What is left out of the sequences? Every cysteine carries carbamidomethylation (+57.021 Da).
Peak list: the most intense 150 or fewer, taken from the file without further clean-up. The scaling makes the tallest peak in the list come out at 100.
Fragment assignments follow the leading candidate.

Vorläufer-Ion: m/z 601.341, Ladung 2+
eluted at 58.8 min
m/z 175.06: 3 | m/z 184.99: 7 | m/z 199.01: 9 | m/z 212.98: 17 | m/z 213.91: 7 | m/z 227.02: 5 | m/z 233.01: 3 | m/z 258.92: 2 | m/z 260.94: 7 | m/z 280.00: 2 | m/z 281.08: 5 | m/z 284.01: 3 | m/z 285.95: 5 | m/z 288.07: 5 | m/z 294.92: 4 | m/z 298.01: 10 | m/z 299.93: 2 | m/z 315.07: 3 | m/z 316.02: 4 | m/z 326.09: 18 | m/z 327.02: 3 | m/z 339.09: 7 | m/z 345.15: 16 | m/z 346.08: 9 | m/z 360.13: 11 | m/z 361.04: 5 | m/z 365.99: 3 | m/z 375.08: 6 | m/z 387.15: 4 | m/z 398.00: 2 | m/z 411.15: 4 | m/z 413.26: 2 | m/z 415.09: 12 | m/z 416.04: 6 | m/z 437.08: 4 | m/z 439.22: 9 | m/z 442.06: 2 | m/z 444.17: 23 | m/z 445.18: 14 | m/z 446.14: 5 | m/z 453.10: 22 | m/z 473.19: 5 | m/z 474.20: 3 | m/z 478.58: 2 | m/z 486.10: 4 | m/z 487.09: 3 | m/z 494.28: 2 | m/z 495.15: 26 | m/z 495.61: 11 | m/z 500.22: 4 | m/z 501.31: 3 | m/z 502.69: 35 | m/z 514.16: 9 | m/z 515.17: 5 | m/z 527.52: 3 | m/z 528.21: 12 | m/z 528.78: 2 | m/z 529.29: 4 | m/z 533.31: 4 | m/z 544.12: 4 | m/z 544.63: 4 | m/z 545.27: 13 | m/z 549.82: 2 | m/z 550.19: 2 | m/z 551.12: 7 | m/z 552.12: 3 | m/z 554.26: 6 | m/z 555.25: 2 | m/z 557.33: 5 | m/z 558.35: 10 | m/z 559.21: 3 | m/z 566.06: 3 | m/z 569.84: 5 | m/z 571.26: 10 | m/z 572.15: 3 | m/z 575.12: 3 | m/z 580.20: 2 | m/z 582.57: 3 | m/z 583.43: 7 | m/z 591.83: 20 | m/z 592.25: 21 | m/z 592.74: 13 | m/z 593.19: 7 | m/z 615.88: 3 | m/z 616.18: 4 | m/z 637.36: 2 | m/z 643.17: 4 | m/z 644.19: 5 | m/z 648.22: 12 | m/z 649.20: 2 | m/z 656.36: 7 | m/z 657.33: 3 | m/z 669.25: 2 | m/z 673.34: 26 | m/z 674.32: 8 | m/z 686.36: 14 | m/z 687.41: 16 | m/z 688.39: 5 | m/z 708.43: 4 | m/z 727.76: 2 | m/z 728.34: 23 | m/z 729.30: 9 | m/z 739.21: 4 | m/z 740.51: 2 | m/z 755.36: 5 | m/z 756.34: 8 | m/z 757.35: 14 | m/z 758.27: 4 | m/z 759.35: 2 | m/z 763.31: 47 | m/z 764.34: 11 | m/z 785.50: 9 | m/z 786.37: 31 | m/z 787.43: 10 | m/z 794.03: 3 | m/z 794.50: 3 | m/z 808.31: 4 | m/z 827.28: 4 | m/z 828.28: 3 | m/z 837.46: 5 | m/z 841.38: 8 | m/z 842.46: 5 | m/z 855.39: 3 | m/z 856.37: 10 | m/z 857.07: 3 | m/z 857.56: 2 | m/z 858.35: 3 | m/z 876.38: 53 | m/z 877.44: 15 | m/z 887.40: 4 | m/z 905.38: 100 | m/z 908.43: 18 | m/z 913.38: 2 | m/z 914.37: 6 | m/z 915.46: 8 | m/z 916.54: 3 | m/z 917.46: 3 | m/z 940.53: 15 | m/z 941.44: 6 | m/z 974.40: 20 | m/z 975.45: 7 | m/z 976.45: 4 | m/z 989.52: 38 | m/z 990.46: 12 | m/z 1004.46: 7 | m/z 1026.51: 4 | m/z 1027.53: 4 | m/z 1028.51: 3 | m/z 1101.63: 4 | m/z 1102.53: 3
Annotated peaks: y1 175.06, y2 288.07, y3 375.08, y5 533.31, y6 648.22, y7 763.31, y8 876.38, y9 989.52, y9++ 495.15, b2 212.98, b3 326.09, b4 439.22, b5 554.26, b6 669.25, b7 756.34, b9 914.37, y8-H2O 858.35, a7 728.34, p-H2O++ 592.25, b5 13C 555.25, y6 13C 649.20, y7 13C 764.34, y8 13C 877.44, y9 13C 990.46
Candidates, best first:
1. VLIIDDSASIR (99%)
Chemical formula: C52H92N14O18 | Explained intensity: 27% | Bonds covered: 9 of 10 | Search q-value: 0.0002 | Precursor neutral mass: 1200.667 Da | Order not shown by the fragments: V1-L2

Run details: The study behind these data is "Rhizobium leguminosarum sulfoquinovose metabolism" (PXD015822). The sample was sourced from Rhizobium cf. leguminosarum. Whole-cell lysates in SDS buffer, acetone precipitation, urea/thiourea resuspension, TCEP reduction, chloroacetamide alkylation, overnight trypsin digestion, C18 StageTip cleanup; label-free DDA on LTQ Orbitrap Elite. Experimental condition: material: whole cell lysate; treatment: sulfoquinovose. Digestion was done with trypsin. Spectra were acquired by CID fragmentation; the instrument was LTQ Orbitrap Elite. The fragment scans are low resolution (about ±0.5 m/z).